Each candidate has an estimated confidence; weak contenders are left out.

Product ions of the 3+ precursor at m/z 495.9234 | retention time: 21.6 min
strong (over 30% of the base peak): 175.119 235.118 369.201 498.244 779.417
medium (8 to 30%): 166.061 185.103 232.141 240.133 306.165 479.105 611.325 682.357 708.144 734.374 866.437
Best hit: EKPHQSPAIEHGR
Conf.: very high
Other possibilities: none in contention
Formula: C63H100N22O20 | Calculated monoisotopic mass: 1484.7484 Da | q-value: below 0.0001 | Measured neutral mass: 1484.748 Da | Order not fixed by the main ion series: E1-Q5
Fragment annotation: y(1) = 175.119, y(3) 2+ = 185.103, y(2) = 232.141, internal PH = 235.118, b(2)-H2O = 240.133, y(5) 2+ = 306.165, y(3) = 369.201, y(4) = 498.244, y(5) = 611.325, y(6) = 682.357, y(7) = 779.417, y(8) = 866.437

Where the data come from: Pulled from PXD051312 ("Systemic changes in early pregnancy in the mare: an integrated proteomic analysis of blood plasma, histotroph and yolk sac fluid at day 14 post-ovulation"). Species of origin: Equus caballus. Proteolysis was carried out with trypsin. Fragmentation was carried out by HCD.